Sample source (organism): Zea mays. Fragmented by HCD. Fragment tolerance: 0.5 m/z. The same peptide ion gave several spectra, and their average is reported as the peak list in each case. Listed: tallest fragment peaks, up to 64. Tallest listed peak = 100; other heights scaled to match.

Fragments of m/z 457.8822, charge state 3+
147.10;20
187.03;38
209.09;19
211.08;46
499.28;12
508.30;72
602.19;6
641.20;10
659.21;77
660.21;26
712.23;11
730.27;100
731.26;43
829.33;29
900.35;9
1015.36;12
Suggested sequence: EVGADAVAHGC[Carbamidomethyl]TGK - 0.90
Mods: carbamidomethylation on C11
Chemical formula: C55H90N18O21S
Monoisotopic mass: 1370.6249 Da
Share of listed intensity explained: 95%
Bond coverage: 6 of 13
Order not shown by the fragments: E1-A4, H9-G13
Peak assignments: 147.10 y1 | 187.03 y2-NH3 | 211.08 b2-H2O | 499.28 y10-H2O(2+) | 508.30 y10(2+) | 641.20 y6-H2O | 659.21 y6 | 660.21 y6+i | 712.23 y7-H2O | 730.27 y7 | 731.26 y7+i | 829.33 y8 | 900.35 y9 | 1015.36 y10